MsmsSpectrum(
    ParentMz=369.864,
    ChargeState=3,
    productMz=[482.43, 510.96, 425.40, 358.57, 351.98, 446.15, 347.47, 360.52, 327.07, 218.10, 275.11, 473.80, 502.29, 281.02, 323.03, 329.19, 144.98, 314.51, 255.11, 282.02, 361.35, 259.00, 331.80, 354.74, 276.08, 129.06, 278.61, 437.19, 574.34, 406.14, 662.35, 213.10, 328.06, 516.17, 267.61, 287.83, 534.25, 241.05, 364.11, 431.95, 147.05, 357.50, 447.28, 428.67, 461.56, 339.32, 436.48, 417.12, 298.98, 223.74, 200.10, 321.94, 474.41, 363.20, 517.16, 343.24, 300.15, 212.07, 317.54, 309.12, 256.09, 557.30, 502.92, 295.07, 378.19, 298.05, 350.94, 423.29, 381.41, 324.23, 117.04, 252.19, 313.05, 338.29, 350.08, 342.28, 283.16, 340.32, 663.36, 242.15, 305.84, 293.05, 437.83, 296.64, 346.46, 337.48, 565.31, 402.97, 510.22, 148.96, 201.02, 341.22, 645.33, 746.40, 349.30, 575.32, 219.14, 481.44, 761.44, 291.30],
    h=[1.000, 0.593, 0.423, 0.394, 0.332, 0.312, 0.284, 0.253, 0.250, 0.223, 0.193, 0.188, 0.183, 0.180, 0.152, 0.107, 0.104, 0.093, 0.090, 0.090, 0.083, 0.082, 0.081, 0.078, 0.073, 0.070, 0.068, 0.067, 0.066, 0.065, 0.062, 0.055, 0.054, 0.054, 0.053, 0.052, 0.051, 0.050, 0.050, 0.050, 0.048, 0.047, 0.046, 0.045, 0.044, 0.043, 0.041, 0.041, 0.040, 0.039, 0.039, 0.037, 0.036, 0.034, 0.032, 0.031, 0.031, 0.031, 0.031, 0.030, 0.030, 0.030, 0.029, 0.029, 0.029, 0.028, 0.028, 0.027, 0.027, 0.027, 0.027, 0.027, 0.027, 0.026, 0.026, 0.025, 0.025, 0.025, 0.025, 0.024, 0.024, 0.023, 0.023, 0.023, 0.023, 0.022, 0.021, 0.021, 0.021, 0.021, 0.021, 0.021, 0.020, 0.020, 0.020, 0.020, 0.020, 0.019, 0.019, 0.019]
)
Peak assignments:
147.05	y1 +K
218.10	y2 +A
446.15	y4 +VE
574.34	y5 +Q
351.98	y6++ +K
425.40	y7++ +F
482.43	y8++ +N
510.96	y9++ +G
144.98	b2 +SG
259.00	b3 +N
406.14	b4 +F
534.25	b5 +K
662.35	b6 +Q
331.80	b6++
329.19	y3-H2O
241.05	b3-H2O
117.04	a2
447.28	y4 iso1
575.32	y5 iso1
663.36	b6 iso1
Peptide candidates:
1. SGNFKQVEAK 99%
PTMs: none
Elemental formula: C48H78N14O16
Source protein: Dedicator of cytokinesis protein 4 (Dock4, P59764)
Position in protein: 1100-1109
Protein's organism: Mus musculus

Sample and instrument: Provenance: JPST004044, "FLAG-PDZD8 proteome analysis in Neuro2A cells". Taxonomy: Mus musculus. The sample: strain: Neuro2A; material: cells; extract: FLAG immunoprecipitate. Proteins were proteolysed with trypsin. Data acquired on LTQ Orbitrap. Fragment masses are of low resolution, good to about 0.5 m/z.